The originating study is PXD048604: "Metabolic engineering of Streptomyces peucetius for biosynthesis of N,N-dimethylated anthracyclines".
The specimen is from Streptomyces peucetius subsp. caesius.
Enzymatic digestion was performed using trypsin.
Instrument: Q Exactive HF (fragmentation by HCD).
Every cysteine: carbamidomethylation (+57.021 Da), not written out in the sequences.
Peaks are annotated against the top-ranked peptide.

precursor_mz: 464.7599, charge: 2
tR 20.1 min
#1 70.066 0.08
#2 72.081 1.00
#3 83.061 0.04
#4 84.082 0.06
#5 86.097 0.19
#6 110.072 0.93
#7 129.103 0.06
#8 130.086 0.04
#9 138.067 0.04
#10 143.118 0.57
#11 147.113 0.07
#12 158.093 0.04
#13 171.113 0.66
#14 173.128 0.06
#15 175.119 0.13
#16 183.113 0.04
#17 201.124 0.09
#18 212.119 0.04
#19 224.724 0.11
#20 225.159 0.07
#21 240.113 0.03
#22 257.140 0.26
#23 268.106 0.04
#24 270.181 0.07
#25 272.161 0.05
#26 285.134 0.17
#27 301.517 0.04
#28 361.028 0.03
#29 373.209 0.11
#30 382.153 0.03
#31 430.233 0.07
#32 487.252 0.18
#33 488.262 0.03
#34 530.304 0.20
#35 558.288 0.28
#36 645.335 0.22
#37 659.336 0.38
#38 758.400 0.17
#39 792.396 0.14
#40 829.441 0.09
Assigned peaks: 147.113: y1 +K | 373.209: y3 +PE | 430.233: y4 +G | 487.252: y5 +G | 558.288: y6 +A | 659.336: y7 +T | 758.400: y8 +V | 829.441: y9 +A | 171.113: b2 +VA | 270.181: b3 +V | 129.103: y1-H2O | 130.086: y1-NH3 | 143.118: a2 | 173.128: internal-VT-CO | 183.113: internal-VT-H2O | 201.124: internal-VT | 272.161: internal-AVT | 70.066: Imm-P | 72.081: Imm-V | 84.082: Imm-K-NH3
Best match: VAVTAGGPEK
ID confidence: 99%
Elemental formula: C40H69N11O14; Precursor error: +2.9 ppm; Intensity explained: 59%; Bonds covered: 8 of 9; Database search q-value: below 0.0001; Observed mass: 927.505 Da; Stretches of unproven order: P8-E9